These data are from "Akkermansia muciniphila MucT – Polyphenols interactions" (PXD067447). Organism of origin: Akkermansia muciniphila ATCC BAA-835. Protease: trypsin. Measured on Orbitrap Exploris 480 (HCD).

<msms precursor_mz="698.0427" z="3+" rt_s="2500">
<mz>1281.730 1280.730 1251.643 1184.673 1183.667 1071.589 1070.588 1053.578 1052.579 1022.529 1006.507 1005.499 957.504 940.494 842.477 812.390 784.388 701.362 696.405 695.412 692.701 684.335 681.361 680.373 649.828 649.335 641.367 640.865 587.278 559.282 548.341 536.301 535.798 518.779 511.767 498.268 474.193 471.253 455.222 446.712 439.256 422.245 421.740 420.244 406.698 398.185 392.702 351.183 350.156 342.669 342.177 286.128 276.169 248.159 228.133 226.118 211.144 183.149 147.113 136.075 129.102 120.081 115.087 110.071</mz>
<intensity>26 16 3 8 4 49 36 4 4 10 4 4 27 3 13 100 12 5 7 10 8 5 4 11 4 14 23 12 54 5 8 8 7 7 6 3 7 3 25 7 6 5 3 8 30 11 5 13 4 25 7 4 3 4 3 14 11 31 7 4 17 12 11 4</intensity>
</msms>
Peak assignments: y1 +K at 147.113, y2 +T at 248.159, y4 +TA at 420.244, y5 +K at 548.341, y6 +F at 695.412, y7 +F at 842.477, y7 2+ at 421.740, y8 +D at 957.504, y9 +L at 1070.588, y9 2+ at 535.798, y10 +I at 1183.667, y11 +P at 1280.730, y11 2+ at 640.865, b4 at 474.193, b5 +L at 587.278, b6 +P at 684.335, b6 2+ at 342.669, b7 +Q at 812.390, b7 2+ at 406.698, b8 2+ +P at 455.222, b9 +I at 1022.529, b9 2+ at 511.767, y1-H2O at 129.102, y9-H2O at 1052.579, b7-NH3 2+ at 398.185, b8-NH3 2+ at 446.712, b9-NH3 at 1005.499, a5 at 559.282, LP-CO internal at 183.149, LP internal at 211.144, PQ internal at 226.118, FK internal at 276.169, PILD internal at 439.256, Imm-F at 120.081, y9 2+ iso1 at 536.301, b9-NH3 iso1 at 1006.507, y9-H2O iso1 at 1053.578
Best candidate: SDRDLPQPILDFFKTATK
Confidence: firm
Calculated mass: 2091.1001 Da
Error: +3.0 ppm
Bonds covered: 13 of 17
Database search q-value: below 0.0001
Protein match: Citrate synthase (Amuc_1572, B2ULK6)
Order not shown by the fragments: S1-D4, T15-A16